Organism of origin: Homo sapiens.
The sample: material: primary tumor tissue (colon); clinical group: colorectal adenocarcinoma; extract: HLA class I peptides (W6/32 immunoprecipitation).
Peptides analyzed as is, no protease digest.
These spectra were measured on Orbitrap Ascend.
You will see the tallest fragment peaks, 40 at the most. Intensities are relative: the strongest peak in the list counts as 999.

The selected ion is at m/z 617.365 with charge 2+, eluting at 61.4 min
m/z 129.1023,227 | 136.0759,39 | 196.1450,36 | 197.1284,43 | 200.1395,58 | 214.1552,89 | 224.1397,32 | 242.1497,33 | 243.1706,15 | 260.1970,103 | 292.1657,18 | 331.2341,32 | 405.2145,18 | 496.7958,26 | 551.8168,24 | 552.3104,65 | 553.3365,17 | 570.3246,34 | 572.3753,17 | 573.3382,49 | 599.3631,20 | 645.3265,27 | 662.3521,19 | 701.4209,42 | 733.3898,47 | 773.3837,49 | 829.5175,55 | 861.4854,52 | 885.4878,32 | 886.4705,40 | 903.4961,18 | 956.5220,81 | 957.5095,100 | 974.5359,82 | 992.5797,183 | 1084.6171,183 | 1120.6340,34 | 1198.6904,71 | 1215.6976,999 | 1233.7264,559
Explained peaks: 260.1970 is y2 +KL | 331.2341 is y3 +A | 572.3753 is y5 +QL | 701.4209 is y6 +E | 829.5175 is y7 +K | 992.5797 is y8 +Y | 496.7958 is y8(2+) | 553.3365 is y9(2+) +L | 242.1497 is b2 +QL | 405.2145 is b3 +Y | 662.3521 is b5 +KE | 903.4961 is b7 +QL | 974.5359 is b8 +A | 551.8168 is b9(2+) +K | 243.1706 is y2-17 | 224.1397 is b2-18 | 645.3265 is b5-17 | 773.3837 is b6-17 | 885.4878 is b7-18 | 886.4705 is b7-17 | 956.5220 is b8-18 | 957.5095 is b8-17 | 1084.6171 is b9-18 | 214.1552 is a2 | 1233.7264 is parent | 136.0759 is Imm-Y
Candidates, best first: {"QLYKEQLAKL": 0.99}
Calculated mass: 1232.7129 Da
Explained intensity: 52%
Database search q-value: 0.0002
Source protein: Myosin-9 (MYH9, P35579)
Observed mass: 1232.715 Da